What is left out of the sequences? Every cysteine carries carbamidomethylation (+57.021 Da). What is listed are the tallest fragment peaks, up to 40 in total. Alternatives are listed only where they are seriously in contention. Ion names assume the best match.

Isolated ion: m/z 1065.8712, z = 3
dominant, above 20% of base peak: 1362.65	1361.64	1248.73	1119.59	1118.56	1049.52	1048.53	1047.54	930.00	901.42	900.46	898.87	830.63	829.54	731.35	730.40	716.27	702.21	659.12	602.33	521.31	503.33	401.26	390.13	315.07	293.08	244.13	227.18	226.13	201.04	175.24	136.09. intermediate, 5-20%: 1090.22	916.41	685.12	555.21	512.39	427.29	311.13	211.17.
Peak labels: {"136.09": "immonium Y", "175.24": "y1", "315.07": "y3-H2O", "390.13": "y4", "503.33": "y5", "555.21": "b6", "602.33": "y6", "702.21": "b7", "730.40": "y7", "731.35": "y7 iso1", "829.54": "y8", "900.46": "y9", "916.41": "b9", "1047.54": "y10", "1048.53": "y10 iso1", "1118.56": "y11", "1361.64": "y13"}
Match: ALANANM[Oxidation]TIGDIDLYEINEAFAVQVLGSAR (prob. 90%)
Modifications: oxidation on M7
Share of listed intensity explained: 51%
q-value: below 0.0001
Protein's organism: Mycolicibacterium smegmatis

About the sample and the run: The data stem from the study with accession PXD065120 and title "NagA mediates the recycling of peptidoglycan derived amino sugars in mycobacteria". In terms of species, the sample is from Mycolicibacterium smegmatis. Sample conditions: material: whole cells; medium: Middlebrook 7H9; time: mid-exponential phase (OD600 0.8); genotype: nagA deletion mutant. The protein sample was treated with trypsin for digestion. Acquisition was done on Orbitrap Fusion. Fragment masses are of low resolution, good to about 0.5 m/z.